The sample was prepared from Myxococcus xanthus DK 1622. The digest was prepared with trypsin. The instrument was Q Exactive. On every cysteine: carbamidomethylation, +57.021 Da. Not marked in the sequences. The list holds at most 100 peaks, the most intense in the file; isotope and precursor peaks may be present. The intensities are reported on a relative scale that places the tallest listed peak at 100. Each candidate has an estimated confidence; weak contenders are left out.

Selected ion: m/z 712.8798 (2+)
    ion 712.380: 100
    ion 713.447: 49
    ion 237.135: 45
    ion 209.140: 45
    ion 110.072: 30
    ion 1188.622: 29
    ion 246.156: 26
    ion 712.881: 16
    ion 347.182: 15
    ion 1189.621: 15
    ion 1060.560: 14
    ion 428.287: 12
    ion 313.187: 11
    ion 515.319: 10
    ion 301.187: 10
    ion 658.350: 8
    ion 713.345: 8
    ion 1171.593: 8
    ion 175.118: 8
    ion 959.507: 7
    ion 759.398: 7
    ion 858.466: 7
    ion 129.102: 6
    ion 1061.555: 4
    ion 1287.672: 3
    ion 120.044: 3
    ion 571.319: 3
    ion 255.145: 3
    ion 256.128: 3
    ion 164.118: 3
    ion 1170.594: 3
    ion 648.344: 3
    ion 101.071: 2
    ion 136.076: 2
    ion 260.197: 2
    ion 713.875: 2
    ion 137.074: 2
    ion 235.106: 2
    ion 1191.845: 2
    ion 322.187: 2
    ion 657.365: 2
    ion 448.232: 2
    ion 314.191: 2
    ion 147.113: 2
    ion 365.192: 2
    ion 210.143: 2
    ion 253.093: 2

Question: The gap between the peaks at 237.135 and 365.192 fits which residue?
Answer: The interval measures 128.057 and matches glutamine (Q), residue mass 128.059.

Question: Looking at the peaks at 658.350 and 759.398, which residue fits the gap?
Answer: A residue mass of 101.048, that of threonine (T), matches the observed gap of 101.048.

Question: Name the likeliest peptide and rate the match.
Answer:
#1 HVQTTVTPVTDAR (high)

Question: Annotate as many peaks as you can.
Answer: 237.135 [b2], 209.140 [a2], 110.072 [immonium H], 1188.622 [y11], 246.156 [y2], 712.881 [p^2], 347.182 [b3-H2O], 1189.621 [y11+i], 1060.560 [y10], 658.350 [y6], 1171.593 [y11-NH3], 175.118 [y1], 959.507 [y9], 759.398 [y7], 858.466 [y8], 1061.555 [y10+i], 648.344 [b6-H2O], 101.071 [immonium Q], 448.232 [b4-H2O], 365.192 [b3], 210.143 [a2+i]

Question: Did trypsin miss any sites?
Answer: Missed cleavages: none.

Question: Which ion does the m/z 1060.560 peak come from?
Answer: The signal at m/z 1060.560 is annotated y10: the last 10 residues (TTVTPVTDAR), charge 1+.

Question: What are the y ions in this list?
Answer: y1, y2, y6, y7, y8, y9, y10 and y11.